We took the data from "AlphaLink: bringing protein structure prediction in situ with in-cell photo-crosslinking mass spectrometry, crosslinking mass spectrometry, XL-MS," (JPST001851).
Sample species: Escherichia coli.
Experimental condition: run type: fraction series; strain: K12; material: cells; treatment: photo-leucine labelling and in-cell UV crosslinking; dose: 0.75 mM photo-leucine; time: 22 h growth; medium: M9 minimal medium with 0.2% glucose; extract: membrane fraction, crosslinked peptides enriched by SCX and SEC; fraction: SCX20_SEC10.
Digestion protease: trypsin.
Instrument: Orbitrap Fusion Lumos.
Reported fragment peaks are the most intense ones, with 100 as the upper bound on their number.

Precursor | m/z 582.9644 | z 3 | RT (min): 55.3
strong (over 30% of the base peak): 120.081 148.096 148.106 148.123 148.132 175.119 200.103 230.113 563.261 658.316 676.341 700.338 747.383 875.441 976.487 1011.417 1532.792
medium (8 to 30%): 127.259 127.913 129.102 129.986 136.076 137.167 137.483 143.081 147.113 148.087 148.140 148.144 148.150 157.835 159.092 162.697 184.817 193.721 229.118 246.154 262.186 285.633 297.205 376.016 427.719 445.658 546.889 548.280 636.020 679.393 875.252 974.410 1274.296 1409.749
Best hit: AAGATTANITQAIEQMR [99%]
Modifications: none
Formula: C71H123N23O26S
Calculated monoisotopic mass: 1745.8730 Da
Precursor error: -1.0 ppm
Cleavages seen: 9 of 16
From protein: Chaperone protein ClpB (clpB, P63285)
Taxon: Escherichia coli
Precursor neutral mass: 1745.871 Da
Order not shown by the fragments: A4-N8, E14-M16
What each peak is: 563.261: y_4; 875.441: y_7; 747.383: y_6; 976.487: y_8; 676.341: y_5; 200.103: b_3; 658.316: b_8; 230.113: int. GAT; 175.119: y_1; 143.081: b_2